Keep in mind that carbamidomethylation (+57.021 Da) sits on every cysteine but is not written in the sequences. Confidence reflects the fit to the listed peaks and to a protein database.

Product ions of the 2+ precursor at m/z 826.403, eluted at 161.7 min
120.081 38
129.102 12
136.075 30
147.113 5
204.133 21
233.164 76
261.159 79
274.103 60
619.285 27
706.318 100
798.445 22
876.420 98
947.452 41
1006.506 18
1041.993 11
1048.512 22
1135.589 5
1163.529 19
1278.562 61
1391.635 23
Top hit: LFIDDTAGISPSEMR
Estimated confidence: secure, 99%
Elemental formula: C71H114N18O25S | Calculated monoisotopic mass: 1650.7923 Da | Share of listed intensity explained: 76% | Bond coverage: 8 of 14 | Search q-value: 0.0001 | Neutral mass: 1650.791 Da | Residues whose order the peaks leave open: L1-F2, G8-I9, P11-R15
Fragment matches: y6 at 706.318 | y8 at 876.420 | b2 at 261.159 | a2 at 233.164 | y12 at 1278.562 | y9 at 947.452 | imm(F) at 120.081 | y5 at 619.285 | y13 at 1391.635 | y10 at 1048.512 | y11 at 1163.529

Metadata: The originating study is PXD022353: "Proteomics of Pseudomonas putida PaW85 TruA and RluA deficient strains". Species: Pseudomonas putida KT2440. Sample conditions: strain: PaW85 (KT2440 isogenic); material: whole cells; genotype: truA deletion; medium: M9 glucose + casamino acids; time: mid-log phase. Enzymatic digestion was performed using trypsin. Instrument for these spectra: LTQ Orbitrap XL.